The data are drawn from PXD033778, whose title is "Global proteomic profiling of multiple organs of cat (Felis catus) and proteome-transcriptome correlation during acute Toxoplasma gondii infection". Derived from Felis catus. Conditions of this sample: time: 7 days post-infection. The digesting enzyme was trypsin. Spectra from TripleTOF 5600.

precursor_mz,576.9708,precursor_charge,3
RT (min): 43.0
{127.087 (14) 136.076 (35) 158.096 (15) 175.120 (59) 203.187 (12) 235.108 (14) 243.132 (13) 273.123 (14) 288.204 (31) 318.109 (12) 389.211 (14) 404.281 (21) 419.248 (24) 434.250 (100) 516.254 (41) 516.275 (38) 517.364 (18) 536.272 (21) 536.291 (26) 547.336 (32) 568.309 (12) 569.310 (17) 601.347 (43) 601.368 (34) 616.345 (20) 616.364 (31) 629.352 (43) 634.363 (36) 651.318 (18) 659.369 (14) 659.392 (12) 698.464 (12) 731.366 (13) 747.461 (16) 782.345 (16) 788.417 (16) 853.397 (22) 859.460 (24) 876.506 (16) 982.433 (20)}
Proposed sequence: (itraq8)-EISLEAMDFVDR
Chance of being right: 0.99
Modified residues: an iTRAQ 8-plex tag on the N-terminus
Precursor mass error: +11.5 ppm
Bonds covered: 10 of 11
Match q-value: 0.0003
From protein: Titin (TTN, A0ABI8A553)
Residues: 33616-33627
Species: Felis catus
Stretches of unproven order: V10-D11
Interpreted peaks: 175.120 -> y1; 273.123 -> y2-NH3; 389.211 -> y3; 434.250 -> b1; 536.291 -> y4; 547.336 -> b2; 616.364 -> b3-H2O; 634.363 -> b3; 651.318 -> y5; 747.461 -> b4; 782.345 -> y6; 853.397 -> y7; 876.506 -> b5; 982.433 -> y8